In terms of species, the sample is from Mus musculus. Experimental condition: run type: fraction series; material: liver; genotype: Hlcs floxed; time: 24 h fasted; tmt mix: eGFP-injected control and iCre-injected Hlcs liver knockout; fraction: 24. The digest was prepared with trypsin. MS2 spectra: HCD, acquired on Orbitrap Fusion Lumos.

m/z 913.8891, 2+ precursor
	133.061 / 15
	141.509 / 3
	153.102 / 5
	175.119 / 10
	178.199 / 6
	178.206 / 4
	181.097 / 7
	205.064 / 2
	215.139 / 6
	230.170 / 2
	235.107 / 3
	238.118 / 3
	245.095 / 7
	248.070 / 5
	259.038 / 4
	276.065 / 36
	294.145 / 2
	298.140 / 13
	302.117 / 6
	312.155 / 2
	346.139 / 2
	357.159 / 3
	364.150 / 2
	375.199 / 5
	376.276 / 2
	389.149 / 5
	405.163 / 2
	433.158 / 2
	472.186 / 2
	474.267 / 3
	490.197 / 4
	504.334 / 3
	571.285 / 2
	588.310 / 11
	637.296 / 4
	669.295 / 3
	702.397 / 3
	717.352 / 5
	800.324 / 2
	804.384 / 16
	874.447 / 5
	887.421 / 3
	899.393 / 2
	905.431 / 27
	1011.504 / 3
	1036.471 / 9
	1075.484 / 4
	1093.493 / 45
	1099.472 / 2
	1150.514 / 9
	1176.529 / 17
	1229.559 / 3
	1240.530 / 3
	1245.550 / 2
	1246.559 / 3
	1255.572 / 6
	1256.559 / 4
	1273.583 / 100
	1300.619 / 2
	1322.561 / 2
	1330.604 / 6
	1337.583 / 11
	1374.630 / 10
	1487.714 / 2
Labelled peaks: 175.12 y1 | 205.06 int M[Oxidation]G | 215.14 int LT | 245.10 int PM[Oxidation] | 248.07 a2 | 276.07 b2 | 302.12 int PM[Oxidation]G | 375.20 y3 | 389.15 b3 | 433.16 int PM[Oxidation]GM | 472.19 b4-H2O | 474.27 y4 | 490.20 b4 | 571.29 y5-NH3 | 588.31 y5 | 637.30 y12-CH4SO^2 | 669.30 y12^2 | 717.35 y6 | 804.38 y7 | 887.42 y8-H2O | 905.43 y8 | 1036.47 y9 | 1075.48 y10-H2O | 1093.49 y10 | 1176.53 y11-CH4SO | 1240.53 y11 | 1273.58 y12-CH4SO | 1337.58 y12 | 1374.63 y13-CH4SO | 1487.71 y14-CH4SO
Proposed sequence: DC[Carbamidomethyl]LTPM[Oxidation]GMTSENVAER [confident]
Mods: carbamidomethylation on C2 and oxidation on M6; Elemental formula: C71H119N21O29S3; Theoretical neutral mass: 1825.7645 Da; Error: -0.5 ppm; Matched intensity: 73%; Backbone bonds with an ion: 13 of 15; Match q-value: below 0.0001; Source protein: 3-ketoacyl-CoA thiolase A, peroxisomal (Acaa1a, Q921H8); Observed mass: 1825.764 Da